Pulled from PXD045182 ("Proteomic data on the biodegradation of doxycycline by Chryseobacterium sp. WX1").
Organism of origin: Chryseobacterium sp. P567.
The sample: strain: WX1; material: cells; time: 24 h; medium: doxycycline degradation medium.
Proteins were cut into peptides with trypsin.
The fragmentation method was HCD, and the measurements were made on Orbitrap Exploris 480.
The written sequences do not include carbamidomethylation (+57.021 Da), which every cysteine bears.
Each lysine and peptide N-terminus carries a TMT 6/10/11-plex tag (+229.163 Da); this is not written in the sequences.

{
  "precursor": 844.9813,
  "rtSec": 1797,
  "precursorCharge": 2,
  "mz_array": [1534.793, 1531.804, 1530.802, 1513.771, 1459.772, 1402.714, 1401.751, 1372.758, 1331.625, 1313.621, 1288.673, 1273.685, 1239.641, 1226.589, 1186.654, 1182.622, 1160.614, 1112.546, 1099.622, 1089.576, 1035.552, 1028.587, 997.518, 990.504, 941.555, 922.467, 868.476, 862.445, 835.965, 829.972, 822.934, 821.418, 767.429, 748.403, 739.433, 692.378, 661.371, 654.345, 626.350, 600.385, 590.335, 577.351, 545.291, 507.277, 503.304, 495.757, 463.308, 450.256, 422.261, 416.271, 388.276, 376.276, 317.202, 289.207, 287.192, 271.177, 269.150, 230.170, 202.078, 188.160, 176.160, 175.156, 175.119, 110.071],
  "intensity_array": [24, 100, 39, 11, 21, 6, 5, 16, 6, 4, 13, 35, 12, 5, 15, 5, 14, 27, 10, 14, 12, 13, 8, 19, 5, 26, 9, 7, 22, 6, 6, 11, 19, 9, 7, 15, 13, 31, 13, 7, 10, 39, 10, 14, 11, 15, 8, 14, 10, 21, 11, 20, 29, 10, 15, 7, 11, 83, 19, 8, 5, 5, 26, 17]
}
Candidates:
  SVSSASNQVAQIIR	0.99
Monoisotopic mass: 1687.9420 Da; Matched intensity: 40%; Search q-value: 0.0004; Precursor neutral mass: 1687.948 Da; Residues whose order the peaks leave open: none
Fragment ions: 175.119 = y1; 230.170 = cleaved tag; 271.177 = y2-NH3; 289.207 = a1; 317.202 = b1; 388.276 = a2; 416.271 = b2; 503.304 = b3; 590.335 = b4; 600.385 = y5; 661.371 = b5; 748.403 = b6; 835.965 = p-H2O^2+; 862.445 = b7; 941.555 = y8; 990.504 = b8; 1028.587 = y9; 1089.576 = b9; 1099.622 = y10; 1160.614 = b10; 1186.654 = y11; 1273.685 = y12; 1288.673 = b11; 1372.758 = y13; 1401.751 = b12